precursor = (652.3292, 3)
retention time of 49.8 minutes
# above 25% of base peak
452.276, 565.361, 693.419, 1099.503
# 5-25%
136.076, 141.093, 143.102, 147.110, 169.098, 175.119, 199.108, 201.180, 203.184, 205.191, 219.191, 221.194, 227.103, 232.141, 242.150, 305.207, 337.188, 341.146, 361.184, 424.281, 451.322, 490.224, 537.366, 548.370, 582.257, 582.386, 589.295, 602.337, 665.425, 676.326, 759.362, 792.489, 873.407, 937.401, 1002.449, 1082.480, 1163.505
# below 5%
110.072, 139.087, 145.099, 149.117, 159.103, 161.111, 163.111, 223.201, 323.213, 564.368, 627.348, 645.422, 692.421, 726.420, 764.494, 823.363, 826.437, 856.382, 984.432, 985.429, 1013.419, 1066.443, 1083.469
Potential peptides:
#1 [iTRAQ8plex]-FIQVPENM[Oxidation]SVEEGR | 0.99
Theoretical neutral mass: 1953.9773 Da
Share of listed intensity explained: 70%
Bonds covered: 13 of 13
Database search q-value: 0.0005
Observed mass: 1953.966 Da
Matched peaks: 175.12 [y1 +R], 232.14 [y2 +G], 361.18 [y3 +E], 490.22 [y4 +E], 589.30 [y5 +V], 676.33 [y6 +S], 823.36 [y7 +M[Oxidation]], 937.40 [y8 +N], 1066.44 [y9 +E], 1163.51 [y10 +P], 582.26 [y10²⁺], 452.28 [b1 +[iTRAQ8plex]-F], 565.36 [b2 +I], 693.42 [b3 +Q], 792.49 [b4 +V], 759.36 [y7-CH4SO], 873.41 [y8-CH4SO], 1002.45 [y9-CH4SO], 1099.50 [y10-CH4SO], 424.28 [a1], 537.37 [a2], 665.43 [a3], 764.49 [a4], 199.11 [int(PE-CO)], 227.10 [int(PE)], 242.15 [int(IQ)], 341.15 [int(PEN)]

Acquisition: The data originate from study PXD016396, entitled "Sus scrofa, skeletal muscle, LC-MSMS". Sample origin: Sus scrofa domesticus. The protein sample was treated with trypsin for digestion. Instrument used: Orbitrap Fusion. Fragmentation used: HCD.